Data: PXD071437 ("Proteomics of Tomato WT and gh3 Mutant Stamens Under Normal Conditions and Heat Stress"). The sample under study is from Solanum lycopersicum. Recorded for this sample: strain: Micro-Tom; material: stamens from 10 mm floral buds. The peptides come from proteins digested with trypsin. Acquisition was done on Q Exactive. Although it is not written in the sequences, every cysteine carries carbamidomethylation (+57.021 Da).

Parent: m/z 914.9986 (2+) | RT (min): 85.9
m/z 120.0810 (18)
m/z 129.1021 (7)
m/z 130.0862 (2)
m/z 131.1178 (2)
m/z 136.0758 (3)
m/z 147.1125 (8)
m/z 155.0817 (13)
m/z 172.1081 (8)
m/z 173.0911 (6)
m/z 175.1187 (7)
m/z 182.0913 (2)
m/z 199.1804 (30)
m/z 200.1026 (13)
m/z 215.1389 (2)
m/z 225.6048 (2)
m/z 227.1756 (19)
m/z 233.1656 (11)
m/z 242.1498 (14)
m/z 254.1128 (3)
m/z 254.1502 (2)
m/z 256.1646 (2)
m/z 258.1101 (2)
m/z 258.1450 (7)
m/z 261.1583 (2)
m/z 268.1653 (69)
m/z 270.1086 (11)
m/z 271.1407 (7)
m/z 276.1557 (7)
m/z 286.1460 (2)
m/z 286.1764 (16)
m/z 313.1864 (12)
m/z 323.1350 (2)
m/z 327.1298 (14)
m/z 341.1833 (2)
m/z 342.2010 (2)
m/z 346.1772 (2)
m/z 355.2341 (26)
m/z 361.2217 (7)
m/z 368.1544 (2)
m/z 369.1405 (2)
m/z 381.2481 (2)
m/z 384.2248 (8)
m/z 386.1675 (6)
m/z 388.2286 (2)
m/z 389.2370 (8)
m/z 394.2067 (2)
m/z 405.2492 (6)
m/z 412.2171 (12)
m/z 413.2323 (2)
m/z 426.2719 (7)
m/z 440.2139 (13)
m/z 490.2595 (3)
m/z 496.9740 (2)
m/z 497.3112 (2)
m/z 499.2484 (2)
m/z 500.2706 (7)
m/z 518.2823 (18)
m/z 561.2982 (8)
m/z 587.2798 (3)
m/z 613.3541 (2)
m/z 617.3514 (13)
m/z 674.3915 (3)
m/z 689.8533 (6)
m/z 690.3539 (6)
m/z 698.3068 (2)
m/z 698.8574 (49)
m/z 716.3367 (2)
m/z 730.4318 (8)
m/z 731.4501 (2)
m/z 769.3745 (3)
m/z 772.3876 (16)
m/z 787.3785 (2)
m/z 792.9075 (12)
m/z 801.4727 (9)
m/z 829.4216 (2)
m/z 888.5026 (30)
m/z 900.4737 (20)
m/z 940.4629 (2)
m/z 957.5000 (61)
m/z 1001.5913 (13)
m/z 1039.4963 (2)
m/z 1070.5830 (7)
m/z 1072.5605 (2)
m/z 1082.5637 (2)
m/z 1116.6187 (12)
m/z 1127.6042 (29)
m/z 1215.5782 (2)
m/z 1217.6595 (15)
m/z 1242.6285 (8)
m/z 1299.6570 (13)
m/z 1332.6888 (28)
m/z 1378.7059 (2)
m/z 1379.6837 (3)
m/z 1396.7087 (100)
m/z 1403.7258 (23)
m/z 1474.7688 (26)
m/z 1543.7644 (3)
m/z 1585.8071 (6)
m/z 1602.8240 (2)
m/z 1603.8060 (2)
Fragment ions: 147.1125 = y(1) +K | 276.1557 = y(2) +E | 389.2370 = y(3) +I | 518.2823 = y(4) +E | 617.3514 = y(5) +V | 730.4318 = y(6) +L | 801.4727 = y(7) +A | 888.5026 = y(8) +S | 1001.5913 = y(9) +I | 1116.6187 = y(10) +D | 1217.6595 = y(11) +T | 1332.6888 = y(12) +D | 1403.7258 = y(13) +A | 1474.7688 = y(14) +A | 1602.8240 = y(15) +Q | 227.1756 = b(2) +IL | 355.2341 = b(3) +Q | 426.2719 = b(4) +A | 497.3112 = b(5) +A | 129.1021 = y(1)-H2O | 130.0862 = y(1)-NH3 | 258.1450 = y(2)-H2O | 500.2706 = y(4)-H2O | 1585.8071 = y(15)-NH3 | 792.9075 = y(15)-H2O++ | 199.1804 = a(2) | 258.1101 = AAD internal | 271.1407 = QAA internal | 313.1864 = LQA internal | 342.2010 = LVE internal | 384.2248 = LQAA internal | 386.1675 = QAAD internal
Likeliest peptide: ILQAADTDISALVEIEK, 99%
Formula: C80H137N19O29 | Calculated mass: 1827.9830 Da | Precursor mass error: -0.2 ppm | Matched intensity: 37% | Bond coverage: 15 of 16 | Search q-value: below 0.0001 | From protein: methionine S-methyltransferase (LOC101254039, A0A3Q7EPT7) | Location: 308-324 | Species: Solanum lycopersicum
Another precursor seems to contribute: ATLFPGDGIGPEIAESVR/2 at m/z 914.98, with 173.0911 = b(2) | 175.1187 = y(1) | 286.1764 = b(3) | 361.2217 = y(3) | 490.2595 = y(4) | 561.2982 = y(5) | 900.4737 = y(8) | 957.5000 = y(9) | 1070.5830 = y(10) | 1127.6042 = y(11) | 1242.6285 = y(12) | 1299.6570 = y(13) | 1396.7087 = y(14)